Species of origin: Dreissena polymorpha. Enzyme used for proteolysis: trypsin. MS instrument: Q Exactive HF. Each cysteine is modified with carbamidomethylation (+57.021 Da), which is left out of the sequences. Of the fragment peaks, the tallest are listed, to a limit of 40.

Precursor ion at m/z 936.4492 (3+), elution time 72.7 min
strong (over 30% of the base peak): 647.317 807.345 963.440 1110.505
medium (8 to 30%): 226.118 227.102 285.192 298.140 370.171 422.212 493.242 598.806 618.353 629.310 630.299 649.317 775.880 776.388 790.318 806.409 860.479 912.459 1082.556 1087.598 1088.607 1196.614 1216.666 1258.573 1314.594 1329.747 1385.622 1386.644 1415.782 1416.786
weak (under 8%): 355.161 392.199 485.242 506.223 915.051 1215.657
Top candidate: FDKDGVLHGINPEAGFFGVCPGTNMK, 0.99
Modified residues: only the fixed ones; Calculated mass: 2806.3207 Da; Share of listed intensity explained: 73%; Cleavages seen: 14 of 25; Protein's organism: Dreissena polymorpha; Neutral mass: 2806.326 Da
Interpreted peaks: 392.199: y3, 493.242: y4, 647.317: y6, 807.345: y7, 963.440: y9, 1110.505: y10, 1314.594: y12, 1385.622: y13, 506.223: b4, 912.459: b8, 485.242: b9²⁺, 1082.556: b10, 1196.614: b11, 598.806: b11²⁺, 775.880: b15²⁺, 629.310: y6-H2O, 630.299: y6-NH3, 790.318: y7-NH3, 227.102: PE internal, 298.140: PEA internal, 355.161: PEAG internal, 370.171: PGTN internal, 422.212: HGIN internal, 776.388: b15²⁺ 13C